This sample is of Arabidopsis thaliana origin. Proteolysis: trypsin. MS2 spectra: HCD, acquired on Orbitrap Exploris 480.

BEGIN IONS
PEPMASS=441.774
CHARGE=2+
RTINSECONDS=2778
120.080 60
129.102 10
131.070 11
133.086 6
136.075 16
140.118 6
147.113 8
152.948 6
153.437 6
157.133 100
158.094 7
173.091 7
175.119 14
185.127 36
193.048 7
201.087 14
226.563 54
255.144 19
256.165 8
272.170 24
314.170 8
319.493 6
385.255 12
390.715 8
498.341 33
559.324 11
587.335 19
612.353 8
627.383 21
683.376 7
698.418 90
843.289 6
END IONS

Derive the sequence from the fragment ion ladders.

The 2+ precursor at m/z 441.774 corresponds to a neutral mass of 881.533 Da.

y series from the C-terminal end, starting value H2O + H+ (19.018):
y1 175.119: +156.101 = R
y2 272.170: +97.051 = P
y3 385.255: +113.085 = L/I
y4 498.341: +113.086 = L/I
y5 627.383: +129.042 = E
y6 698.418: +71.035 = A
Going from the last y ion to the whole peptide (MH+): 184.12 = a gap that fits A + L/I (order open)

The b series is read from the N-terminus and starts from a proton (1.007):
b2 185.127: +184.120 = a gap that fits A + L/I (order open)
b3 256.165: +71.038 = A

The steps fix <gap 184.120>AELLPR, where a mass stands for residues that they leave open. L is written for L/I.

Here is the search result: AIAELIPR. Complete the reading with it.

184.120: AI, 184.121 by calculation
Total: 881.533 Da calculated, 881.533 Da from the precursor.

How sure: secure
Peaks accounted for: 175.119 y1, 272.170 y2, 385.255 y3, 498.341 y4, 627.383 y5, 698.418 y6, 185.127 b2, 256.165 b3, 158.094 y1-NH3, 255.144 y2-NH3, 157.133 a2, 173.091 int. AE-CO, 201.087 int. AE, 314.170 int. IAE